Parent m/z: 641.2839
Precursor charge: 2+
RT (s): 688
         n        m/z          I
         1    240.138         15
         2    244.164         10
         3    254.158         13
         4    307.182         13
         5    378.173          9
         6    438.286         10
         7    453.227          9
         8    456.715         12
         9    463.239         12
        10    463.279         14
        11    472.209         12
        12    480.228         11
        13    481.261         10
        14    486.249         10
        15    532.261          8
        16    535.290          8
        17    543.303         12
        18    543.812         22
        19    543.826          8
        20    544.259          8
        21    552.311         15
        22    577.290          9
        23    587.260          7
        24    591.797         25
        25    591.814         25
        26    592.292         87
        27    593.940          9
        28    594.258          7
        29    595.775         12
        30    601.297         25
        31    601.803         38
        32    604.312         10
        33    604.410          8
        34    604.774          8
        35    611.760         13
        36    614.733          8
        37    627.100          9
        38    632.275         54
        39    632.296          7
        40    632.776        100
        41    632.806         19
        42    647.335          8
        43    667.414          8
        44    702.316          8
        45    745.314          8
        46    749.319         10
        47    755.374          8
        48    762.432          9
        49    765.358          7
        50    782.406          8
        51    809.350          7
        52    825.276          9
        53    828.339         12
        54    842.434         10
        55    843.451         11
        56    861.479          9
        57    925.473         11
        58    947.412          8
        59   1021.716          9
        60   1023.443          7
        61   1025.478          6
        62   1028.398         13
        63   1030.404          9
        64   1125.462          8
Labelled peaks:
b2+: 254.16
b3-H2O+: 307.18
y3+: 472.21
precursor-H3PO4++: 592.29
precursor-H2O++: 632.28
precursor-NH3++: 632.78
b7+: 947.41
y7+: 1028.40
y8+: 1125.46
Proposed sequence: RPAEIY[Phospho]HC[Carbamidomethyl]R
Est. probability: 90%
Modifications: phosphorylation on Y6 and carbamidomethylation on C8
Molecular formula: C51H81N18O17PS
Share of listed intensity explained: 33%
Backbone bonds with an ion: 4 of 8
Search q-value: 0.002
Taxon: Homo sapiens

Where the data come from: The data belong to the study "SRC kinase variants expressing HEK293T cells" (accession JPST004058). Species sampled: Homo sapiens. Recorded for this sample: strain: HEK293T; material: cell lysate; extract: TiO2 phosphopeptide enrichment. Digestion of the proteins employed trypsin.